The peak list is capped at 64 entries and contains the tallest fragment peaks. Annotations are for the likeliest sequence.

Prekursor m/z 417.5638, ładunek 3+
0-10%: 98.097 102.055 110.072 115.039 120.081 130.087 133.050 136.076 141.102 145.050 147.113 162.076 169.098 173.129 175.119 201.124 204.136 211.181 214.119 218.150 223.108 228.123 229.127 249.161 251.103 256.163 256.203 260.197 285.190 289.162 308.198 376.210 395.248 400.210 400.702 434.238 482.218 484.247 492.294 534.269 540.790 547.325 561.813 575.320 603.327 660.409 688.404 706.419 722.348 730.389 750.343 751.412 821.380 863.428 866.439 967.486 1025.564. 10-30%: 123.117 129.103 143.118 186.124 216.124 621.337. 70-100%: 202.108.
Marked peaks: y1 = 147.113; y7 = 967.486; y7++ = 484.247; y8++ = 540.790; b4 = 575.320; b5 = 688.404; y1-H2O = 129.103; y1-NH3 = 130.087; a1 = 143.118; a2 = 256.203; a4 = 547.325; a5 = 660.409; imm. Y = 136.076
Match: (ac)-KIQYLW(ox)VDK
ID confidence: 0.75

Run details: The sample derives from Borreliella burgdorferi. Sample conditions: run type: fraction series; strain: B31-5A4; extract: total proteome, high pH reversed-phase fractionation; fraction: fraction 14.